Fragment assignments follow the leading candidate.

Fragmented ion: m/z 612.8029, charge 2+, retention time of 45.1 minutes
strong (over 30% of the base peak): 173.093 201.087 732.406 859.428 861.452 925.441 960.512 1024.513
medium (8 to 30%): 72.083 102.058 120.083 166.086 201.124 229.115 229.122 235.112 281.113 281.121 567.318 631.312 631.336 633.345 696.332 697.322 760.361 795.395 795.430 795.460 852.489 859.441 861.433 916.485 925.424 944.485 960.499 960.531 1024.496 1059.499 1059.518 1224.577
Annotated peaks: {"y1 +F": 166.086, "y2 +D": 281.113, "y7": 925.441, "y8 +V": 1024.513, "b2 +AE": 201.087, "b8": 944.485, "b9 +D": 1059.518, "y6-CH4SO": 732.406, "y8-CH4SO": 960.512, "a2": 173.093, "a8": 916.485, "Imm-F": 120.083}
Sequence: AEVEVRM(+15.99)IDF (high)
Mods: oxidation on M7; Error: +4.6 ppm; Precursor neutral mass: 1223.591 Da; Residues whose order the peaks leave open: A1-E2, E4-I8

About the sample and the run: The sample derives from Homo sapiens. Experimental condition: strain: LCL 721.220; material: B-lymphoblast cell line; genotype: HLA-B*44:05 with tapasin; extract: MHC class I immunoaffinity purified peptides, acid eluted; fraction: 6. These are peptides measured without any protease digest. Instrument = TripleTOF 5600.